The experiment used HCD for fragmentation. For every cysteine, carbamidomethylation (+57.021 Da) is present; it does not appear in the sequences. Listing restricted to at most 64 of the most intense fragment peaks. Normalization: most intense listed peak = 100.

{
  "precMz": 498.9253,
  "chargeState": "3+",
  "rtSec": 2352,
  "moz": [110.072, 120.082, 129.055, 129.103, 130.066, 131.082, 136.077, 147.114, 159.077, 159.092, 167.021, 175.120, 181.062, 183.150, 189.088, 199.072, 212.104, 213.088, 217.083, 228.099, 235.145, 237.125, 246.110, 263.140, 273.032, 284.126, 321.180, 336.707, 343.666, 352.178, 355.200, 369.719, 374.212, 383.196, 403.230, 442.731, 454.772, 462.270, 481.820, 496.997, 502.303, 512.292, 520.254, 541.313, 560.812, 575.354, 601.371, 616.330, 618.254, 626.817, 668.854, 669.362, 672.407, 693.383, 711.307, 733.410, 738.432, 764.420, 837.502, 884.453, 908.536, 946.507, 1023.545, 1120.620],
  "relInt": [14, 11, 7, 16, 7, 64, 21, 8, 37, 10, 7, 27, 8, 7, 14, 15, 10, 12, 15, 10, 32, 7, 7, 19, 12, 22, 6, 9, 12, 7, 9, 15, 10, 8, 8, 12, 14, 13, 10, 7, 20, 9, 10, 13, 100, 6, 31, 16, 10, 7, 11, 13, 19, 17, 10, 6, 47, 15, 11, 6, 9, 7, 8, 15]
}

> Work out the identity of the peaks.
ion	m/z
y1	175.12
y3	403.23
y4	502.30
y5	601.37
y6	738.43
y6++	369.72
y7	837.50
y8	908.54
y8++	454.77
y10	1120.62
y10++	560.81
y12++	668.85
b2	159.08
b3	246.11
y11-H2O++	616.33
b3-H2O	228.10
a2	131.08
internal SE-CO	189.09
internal SE-H2O	199.07
internal PD	213.09
internal SE	217.08
internal PDA	284.13
internal PDAV	383.20
internal PDAVH	520.25
imm H	110.07

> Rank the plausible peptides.
SASEPDAVHVVLDR, 99%

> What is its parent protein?
Glutamine amidotransferase-like class 1 domain-containing protein 1 (GATD1, Q8NB37), residues 181 to 194.

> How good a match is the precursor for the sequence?
The error is +4.4 ppm relative to the theoretical m/z of 498.9231.